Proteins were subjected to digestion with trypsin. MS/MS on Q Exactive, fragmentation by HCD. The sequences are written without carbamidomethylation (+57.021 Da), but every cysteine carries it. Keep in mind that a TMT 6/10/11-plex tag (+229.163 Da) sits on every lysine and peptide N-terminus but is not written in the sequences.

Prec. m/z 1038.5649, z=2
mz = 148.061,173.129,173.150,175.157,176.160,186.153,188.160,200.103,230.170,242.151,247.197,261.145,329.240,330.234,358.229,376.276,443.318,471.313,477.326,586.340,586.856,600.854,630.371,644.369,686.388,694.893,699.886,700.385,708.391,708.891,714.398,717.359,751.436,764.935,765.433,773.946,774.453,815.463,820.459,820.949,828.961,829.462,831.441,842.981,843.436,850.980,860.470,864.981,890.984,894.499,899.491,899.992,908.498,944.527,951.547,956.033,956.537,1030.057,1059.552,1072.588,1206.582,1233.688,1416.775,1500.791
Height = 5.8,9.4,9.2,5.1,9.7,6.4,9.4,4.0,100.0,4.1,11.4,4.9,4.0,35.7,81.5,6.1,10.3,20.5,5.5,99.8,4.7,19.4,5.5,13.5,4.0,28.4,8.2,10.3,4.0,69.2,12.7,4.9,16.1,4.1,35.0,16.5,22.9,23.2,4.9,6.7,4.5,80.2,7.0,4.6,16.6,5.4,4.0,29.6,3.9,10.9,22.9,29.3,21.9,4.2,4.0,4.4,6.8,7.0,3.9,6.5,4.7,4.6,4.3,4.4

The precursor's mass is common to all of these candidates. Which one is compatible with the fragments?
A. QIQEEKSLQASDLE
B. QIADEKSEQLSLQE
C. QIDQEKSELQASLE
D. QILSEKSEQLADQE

C
Count of matched b and y ions: 6 for A, 3 for B, 15 for C and 4 for D.

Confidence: 0.99
Fragment matches:
* 148.06 = y_1
* 200.10 = int QA
* 230.17 = cleaved tag
* 242.15 = int LQ
* 261.15 = y_2
* 330.23 = a_1
* 358.23 = b_1
* 443.32 = a_2
* 471.31 = b_2
* 586.34 = b_3
* 644.37 = b_7++
* 699.89 = b_8-H2O++
* 700.39 = b_8-H2O++ isotope
* 708.89 = b_8++
* 714.40 = b_4
* 765.43 = b_9++
* 820.46 = b_10-H2O++
* 820.95 = b_10-NH3++
* 829.46 = b_10++
* 843.44 = b_5
* 864.98 = b_11++
* 899.49 = b_12-H2O++
* 899.99 = b_12-NH3++
* 908.50 = b_12++
* 956.03 = b_13-H2O++
* 956.54 = b_13-H2O++ isotope
* 1030.06 = precursor-NH3++
* 1233.69 = y_9
* 1416.78 = b_8